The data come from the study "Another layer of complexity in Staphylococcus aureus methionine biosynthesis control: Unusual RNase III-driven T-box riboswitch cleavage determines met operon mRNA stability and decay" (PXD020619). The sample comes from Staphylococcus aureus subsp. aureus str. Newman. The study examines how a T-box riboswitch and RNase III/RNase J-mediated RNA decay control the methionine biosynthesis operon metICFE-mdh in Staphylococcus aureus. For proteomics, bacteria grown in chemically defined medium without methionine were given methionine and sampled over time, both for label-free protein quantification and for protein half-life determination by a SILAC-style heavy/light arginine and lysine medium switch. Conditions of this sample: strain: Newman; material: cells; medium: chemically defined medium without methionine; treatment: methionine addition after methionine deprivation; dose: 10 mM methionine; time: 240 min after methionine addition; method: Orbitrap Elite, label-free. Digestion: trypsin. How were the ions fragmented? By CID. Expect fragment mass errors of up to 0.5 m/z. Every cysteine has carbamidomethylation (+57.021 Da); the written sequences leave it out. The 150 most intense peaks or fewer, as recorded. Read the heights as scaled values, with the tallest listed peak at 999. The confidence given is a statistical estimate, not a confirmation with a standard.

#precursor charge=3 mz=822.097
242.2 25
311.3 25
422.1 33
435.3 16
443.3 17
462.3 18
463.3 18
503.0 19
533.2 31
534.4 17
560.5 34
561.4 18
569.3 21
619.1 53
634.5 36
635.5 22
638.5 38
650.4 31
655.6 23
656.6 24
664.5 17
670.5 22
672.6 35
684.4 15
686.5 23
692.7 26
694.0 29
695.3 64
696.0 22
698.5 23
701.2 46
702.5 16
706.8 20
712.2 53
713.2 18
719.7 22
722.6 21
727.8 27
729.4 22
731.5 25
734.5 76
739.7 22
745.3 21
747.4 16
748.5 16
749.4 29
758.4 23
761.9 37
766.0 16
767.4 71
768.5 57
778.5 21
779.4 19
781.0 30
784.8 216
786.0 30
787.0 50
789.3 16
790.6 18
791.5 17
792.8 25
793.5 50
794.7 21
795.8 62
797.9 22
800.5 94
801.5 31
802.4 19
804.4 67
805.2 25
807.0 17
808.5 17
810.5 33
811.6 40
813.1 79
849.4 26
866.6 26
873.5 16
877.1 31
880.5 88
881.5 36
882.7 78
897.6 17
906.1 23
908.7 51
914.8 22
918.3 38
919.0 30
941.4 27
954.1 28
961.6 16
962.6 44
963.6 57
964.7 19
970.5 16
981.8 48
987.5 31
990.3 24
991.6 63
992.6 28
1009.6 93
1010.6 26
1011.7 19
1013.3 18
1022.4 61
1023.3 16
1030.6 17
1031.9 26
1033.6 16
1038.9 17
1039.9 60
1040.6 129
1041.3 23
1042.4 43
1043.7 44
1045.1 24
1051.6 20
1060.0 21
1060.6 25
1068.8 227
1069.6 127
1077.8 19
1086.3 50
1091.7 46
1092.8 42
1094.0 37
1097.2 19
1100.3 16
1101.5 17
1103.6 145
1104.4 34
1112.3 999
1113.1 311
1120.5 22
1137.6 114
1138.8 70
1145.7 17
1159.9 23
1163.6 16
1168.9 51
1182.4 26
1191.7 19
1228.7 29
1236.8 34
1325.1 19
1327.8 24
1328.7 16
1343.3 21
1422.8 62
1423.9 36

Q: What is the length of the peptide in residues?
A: 22 residues in total.

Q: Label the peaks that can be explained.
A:
m/z 638.5: y5
m/z 767.4: y6 +E
m/z 880.5: y7 +I
m/z 1009.6: y8 +E
m/z 1137.6: y9 +Q
m/z 1236.8: y10 +V
m/z 1422.8: y12 +GE
m/z 1068.8: y19^2
m/z 1112.3: y20^2 +S
m/z 784.8: y21^3 +K
m/z 242.2: b2 +IK
m/z 1228.7: b12
m/z 1327.8: b13 +V
m/z 749.4: y6-H2O
m/z 881.5: y7 M+1
m/z 1010.6: y8 M+1
m/z 1138.8: y9 M+1
m/z 1328.7: b13 M+1
m/z 1423.9: y12 M+1

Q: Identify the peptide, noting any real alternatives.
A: IKSGPFANQVGEVQEIETDKFK
Confidence: 0.99
Not ruled out: none in contention

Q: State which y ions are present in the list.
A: y5, y6, y7, y8, y9, y10, y12, y19, y20 and y21.

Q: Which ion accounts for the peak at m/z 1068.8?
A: m/z 1068.8 represents y19^2, namely the last 19 residues (GPFANQVGEVQEIETDKFK), charge 2+.

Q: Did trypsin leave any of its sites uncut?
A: 2, namely after K2 and K20.